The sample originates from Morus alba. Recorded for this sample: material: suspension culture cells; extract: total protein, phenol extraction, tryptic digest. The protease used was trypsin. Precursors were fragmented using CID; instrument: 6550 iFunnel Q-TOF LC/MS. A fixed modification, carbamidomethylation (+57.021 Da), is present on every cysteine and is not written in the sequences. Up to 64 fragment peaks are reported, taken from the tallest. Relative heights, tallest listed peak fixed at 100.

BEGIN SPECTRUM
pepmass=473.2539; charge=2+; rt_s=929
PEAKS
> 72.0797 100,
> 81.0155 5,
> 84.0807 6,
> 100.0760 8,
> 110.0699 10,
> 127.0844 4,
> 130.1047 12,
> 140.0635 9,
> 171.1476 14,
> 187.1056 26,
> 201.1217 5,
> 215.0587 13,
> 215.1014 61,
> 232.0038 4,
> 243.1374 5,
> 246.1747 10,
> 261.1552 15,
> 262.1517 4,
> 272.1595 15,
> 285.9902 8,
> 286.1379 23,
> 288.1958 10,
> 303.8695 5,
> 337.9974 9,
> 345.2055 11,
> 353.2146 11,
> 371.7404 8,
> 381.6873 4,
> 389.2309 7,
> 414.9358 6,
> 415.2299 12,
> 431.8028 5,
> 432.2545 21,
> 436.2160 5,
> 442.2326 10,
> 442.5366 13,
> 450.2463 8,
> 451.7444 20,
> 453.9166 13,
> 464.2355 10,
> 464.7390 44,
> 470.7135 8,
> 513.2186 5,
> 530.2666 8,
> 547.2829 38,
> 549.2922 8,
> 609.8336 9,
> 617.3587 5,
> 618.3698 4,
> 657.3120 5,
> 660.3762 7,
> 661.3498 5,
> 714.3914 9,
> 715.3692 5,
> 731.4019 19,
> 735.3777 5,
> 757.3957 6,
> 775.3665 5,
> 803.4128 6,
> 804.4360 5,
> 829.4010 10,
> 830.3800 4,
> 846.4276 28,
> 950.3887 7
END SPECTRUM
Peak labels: 261.1552 y2, 432.2545 y3, 547.2829 y4, 731.4019 y6, 846.4276 y7, 215.1014 b2, 286.1379 b3, 415.2299 y3-NH3, 829.4010 y7-NH3, 187.1056 a2, 464.7390 parent-NH3^2, 72.0797 immonium V, 84.0807 immonium K-NH3
Call: VDALDK[Carbamyl]NK, probability 85%
Chemical formula: C39H68N12O15
Calculated monoisotopic mass: 944.4927 Da
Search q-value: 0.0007
Stretches of unproven order: N7-K8